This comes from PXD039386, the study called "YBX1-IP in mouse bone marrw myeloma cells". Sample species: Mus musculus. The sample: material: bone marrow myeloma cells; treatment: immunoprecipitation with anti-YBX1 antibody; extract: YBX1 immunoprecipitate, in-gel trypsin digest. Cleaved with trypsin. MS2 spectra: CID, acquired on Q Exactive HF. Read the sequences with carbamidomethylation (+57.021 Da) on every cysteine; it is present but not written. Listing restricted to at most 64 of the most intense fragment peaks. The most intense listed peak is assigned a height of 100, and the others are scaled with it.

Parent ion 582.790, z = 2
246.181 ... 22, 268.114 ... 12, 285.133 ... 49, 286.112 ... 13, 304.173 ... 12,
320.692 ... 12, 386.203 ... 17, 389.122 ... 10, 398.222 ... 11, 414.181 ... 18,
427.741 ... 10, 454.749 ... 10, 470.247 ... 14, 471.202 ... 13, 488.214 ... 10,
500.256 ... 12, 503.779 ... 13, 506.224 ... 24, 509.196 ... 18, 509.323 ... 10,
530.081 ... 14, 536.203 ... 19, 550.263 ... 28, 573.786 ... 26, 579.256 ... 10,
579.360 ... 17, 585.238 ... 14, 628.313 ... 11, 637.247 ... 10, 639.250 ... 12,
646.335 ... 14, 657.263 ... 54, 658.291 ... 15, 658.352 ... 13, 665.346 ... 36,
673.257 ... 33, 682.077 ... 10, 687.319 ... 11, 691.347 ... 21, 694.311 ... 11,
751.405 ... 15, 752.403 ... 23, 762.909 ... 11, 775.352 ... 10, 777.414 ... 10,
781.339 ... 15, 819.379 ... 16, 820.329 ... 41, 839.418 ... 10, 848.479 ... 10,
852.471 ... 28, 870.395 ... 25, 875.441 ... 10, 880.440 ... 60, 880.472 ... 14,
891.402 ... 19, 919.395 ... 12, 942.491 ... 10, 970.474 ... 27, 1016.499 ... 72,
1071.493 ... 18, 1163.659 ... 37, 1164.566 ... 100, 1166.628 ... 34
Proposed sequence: FHEGDAYVVK
Confidence: firm, 99%
Competing matches: -
Mods: none; Monoisotopic mass: 1163.5611 Da; Intensity explained: 36%; Cleavages seen: 7 of 9; Source protein: Supervillin (Svil, Q8K4L3); Protein positions: 1731-1740
Ions assigned: y2 +VK (246.181) | y5 +AYV (579.360) | y7 +GD (751.405) | y8 +E (880.440) | b2 +FH (285.133) | b3 +E (414.181) | b4 +G (471.202) | b6 +DA (657.263) | b7 +Y (820.329) | b8 +V (919.395) | y9-H2O++ (500.256) | b6-H2O (639.250) | a8 (891.402) | parent-H2O++ (573.786) | parent (1164.566)